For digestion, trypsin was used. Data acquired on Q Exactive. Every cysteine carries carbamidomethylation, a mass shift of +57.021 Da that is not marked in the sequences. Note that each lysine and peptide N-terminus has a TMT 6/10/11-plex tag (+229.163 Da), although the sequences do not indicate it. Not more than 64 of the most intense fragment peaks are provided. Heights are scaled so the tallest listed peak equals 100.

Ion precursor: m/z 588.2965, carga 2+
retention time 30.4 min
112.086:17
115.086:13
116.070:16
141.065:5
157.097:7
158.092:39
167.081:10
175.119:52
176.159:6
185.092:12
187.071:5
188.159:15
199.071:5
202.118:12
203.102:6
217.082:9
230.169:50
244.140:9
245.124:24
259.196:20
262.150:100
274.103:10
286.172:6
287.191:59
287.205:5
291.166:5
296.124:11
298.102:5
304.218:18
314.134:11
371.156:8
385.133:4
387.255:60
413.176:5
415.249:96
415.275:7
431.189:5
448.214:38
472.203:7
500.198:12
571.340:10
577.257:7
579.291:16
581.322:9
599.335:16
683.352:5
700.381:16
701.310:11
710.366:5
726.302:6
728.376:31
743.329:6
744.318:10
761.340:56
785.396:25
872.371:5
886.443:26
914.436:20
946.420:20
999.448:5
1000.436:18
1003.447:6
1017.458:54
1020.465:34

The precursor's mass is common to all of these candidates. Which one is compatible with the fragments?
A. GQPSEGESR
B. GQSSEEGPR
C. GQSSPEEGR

It is A, GQPSEGESR. Matched b and y ion counts: 11 for A, 4 for B and 4 for C.

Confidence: very strong, 99%
Fragment matches:
- 175.119: y1+
- 262.150: y2+
- 448.214: y4+
- 577.257: y5+
- 761.340: y7+
- 287.191: b1+
- 415.249: b2+
- 599.335: b4+
- 728.376: b5+
- 785.396: b6+
- 914.436: b7+
- 158.092: y1-NH3+
- 244.140: y2-H2O+
- 245.124: y2-NH3+
- 431.189: y4-NH3+
- 743.329: y7-H2O+
- 744.318: y7-NH3+
- 872.371: y8-NH3+
- 581.322: b4-H2O+
- 710.366: b5-H2O+
- 259.196: a1+
- 387.255: a2+
- 571.340: a4+
- 700.381: a5+
- 886.443: a7+
- 579.291: precursor-H2O++
- 157.097: PS-CO internal
- 167.081: PS-H2O internal
- 185.092: PS internal
- 187.071: EG internal
- 199.071: SE-H2O internal
- 217.082: SE internal
- 274.103: SEG internal
- 296.124: PSE-H2O internal
- 314.134: PSE internal
- 371.156: PSEG internal
- 500.198: PSEGE internal
- 112.086: immonium R-NH3
- 230.169: tag ion